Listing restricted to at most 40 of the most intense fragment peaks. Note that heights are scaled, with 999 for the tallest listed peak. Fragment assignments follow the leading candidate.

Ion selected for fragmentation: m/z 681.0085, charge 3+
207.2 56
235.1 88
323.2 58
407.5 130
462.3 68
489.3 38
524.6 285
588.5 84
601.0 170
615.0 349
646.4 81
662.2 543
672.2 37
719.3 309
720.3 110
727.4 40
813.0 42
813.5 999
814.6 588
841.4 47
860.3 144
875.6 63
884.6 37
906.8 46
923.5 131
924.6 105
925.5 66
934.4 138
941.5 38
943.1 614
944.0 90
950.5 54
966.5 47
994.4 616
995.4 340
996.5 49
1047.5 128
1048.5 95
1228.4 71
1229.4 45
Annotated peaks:
- 813.5: y7
- 407.5: y7^2
- 950.5: y8
- 1047.5: y9
- 524.6: y9^2
- 662.2: y12^2
- 923.5: b6
- 462.3: b6^2
- 994.4: b7
- 1228.4: b9
- 615.0: b9^2
- 727.4: b11^2
- 841.4: b13^2
- 884.6: b14^2
- 934.4: b15^2
- 875.6: b14-18^2
- 966.5: a7
- 588.5: y5 or y11^2
- 719.3: b4 or y13^2
- 814.6: y7 iso1
- 995.4: b7 iso1
- 1048.5: y9 iso1
- 1229.4: b9 iso1
Peptide: [+304.2071]-DN[-17.0265]SDFGAPHPQVQSVR
Est. probability: 0.70
Competing matches: anything else (0.30)
Observed mass: 2040.004 Da

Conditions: This one is from Mus musculus. Half retinas extracted in methanol:acetonitrile:water, protein pellets resolubilized, reduced, alkylated, trypsin digested, C18 cleaned, TMTpro 16-plex labelled with pooled carrier; nanoLC 180 min on Orbitrap Eclipse with FAIMS, SPS MS3 real-time search, positive mode. Experimental condition: material: retina; mixed conditions: nine mouse strains at 4, 12 and 18 months, both sexes, plus pooled carrier channel. The sample was digested using trypsin. The mass spectrometer used was Orbitrap Eclipse, with CID as the fragmentation method. The fragment scans are low resolution (about ±0.5 m/z).